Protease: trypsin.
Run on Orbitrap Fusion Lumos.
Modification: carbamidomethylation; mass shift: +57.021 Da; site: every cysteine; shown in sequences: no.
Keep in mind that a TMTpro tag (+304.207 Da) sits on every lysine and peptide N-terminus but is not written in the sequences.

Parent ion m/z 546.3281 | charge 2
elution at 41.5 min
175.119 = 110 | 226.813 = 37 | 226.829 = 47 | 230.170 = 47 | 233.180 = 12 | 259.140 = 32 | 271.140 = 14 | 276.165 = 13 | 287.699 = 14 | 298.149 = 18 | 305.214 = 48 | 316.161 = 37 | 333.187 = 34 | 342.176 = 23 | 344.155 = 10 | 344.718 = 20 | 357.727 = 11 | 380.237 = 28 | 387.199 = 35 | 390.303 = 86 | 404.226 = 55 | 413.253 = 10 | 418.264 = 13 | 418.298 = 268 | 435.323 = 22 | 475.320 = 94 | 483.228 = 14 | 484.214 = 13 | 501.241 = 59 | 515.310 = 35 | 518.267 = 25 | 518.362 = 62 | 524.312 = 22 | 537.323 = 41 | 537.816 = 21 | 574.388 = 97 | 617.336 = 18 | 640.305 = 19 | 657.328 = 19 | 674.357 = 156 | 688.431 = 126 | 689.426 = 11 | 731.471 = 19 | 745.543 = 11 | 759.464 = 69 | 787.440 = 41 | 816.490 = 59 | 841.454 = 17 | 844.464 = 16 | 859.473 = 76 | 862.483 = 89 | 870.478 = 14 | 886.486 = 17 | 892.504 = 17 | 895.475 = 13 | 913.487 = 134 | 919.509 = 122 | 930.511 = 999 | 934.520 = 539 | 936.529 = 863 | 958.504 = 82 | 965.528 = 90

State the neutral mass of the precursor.
The calculation (m/z − 1.00728) × 2 returns 1090.642 Da.

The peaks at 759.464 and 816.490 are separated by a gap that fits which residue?
The two peaks differ by 57.026; this matches glycine (G), residue mass 57.021.

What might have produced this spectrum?
LGVNAGTR
How sure: 0.99

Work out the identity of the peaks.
{"175.12": "y1+", "259.14": "y2-NH3+", "271.14": "int(GVN)", "276.17": "y2+", "305.21": "whole tag", "316.16": "y3-NH3+", "333.19": "y3+", "342.18": "int(GVNA)", "344.16": "int(NAGT)", "387.20": "y4-NH3+", "390.30": "a1+", "404.23": "y4+", "418.30": "b1+", "475.32": "b2+", "501.24": "y5-NH3+", "518.27": "y5+", "537.32": "precursor-H2O++", "537.82": "precursor-NH3++", "574.39": "b3+", "617.34": "y6+", "657.33": "y7-NH3+", "674.36": "y7+", "688.43": "b4+", "731.47": "a5+", "759.46": "b5+", "816.49": "b6+"}

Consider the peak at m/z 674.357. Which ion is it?
The peak at m/z 674.357 belongs to y7+, i.e. the last 7 residues (GVNAGTR), charge 1+.

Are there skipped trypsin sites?
It has none.